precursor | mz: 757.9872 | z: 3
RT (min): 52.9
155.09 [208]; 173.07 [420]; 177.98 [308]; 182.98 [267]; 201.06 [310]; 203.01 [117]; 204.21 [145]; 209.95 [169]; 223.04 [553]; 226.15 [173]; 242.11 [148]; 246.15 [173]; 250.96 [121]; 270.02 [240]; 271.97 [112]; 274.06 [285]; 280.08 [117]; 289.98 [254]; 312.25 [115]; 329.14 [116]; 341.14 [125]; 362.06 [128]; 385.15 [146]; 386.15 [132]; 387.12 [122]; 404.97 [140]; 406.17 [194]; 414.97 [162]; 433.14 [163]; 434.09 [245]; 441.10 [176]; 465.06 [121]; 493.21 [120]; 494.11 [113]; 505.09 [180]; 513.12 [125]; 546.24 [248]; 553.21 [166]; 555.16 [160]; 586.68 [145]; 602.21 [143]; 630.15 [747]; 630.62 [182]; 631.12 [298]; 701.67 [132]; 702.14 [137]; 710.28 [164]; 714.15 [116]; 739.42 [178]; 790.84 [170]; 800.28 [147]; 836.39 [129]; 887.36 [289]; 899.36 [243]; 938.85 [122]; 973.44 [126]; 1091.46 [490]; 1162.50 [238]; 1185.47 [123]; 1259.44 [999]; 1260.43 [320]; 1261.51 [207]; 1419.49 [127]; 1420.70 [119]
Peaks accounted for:
  493.21 y3
  630.15 y4
  800.28 y6
  887.36 y7
  1091.46 y9
  546.24 y9(2+)
  1162.50 y10
  1259.44 y11
  1419.49 y12
  710.28 y12(2+)
  201.06 b2
  182.98 b2-H2O
  270.02 b3-H2O
  433.14 b4-H2O
  173.07 a2
  1260.43 y11 13C
Possible sequences:
  EASYEC(cam)LC(cam)PAGFSGLHC(cam)E(cam)K 40%
  EASYEC(cam)LC(cam)PAGFSGLHC(cam)EK(cam) 30%
  other 30%
These differ only in where the modification sits.
Measured neutral mass: 2270.940 Da

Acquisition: Enzyme: trypsin. Fragment ions were generated by HCD. Low-resolution MS/MS; allow 0.5 m/z on fragment masses.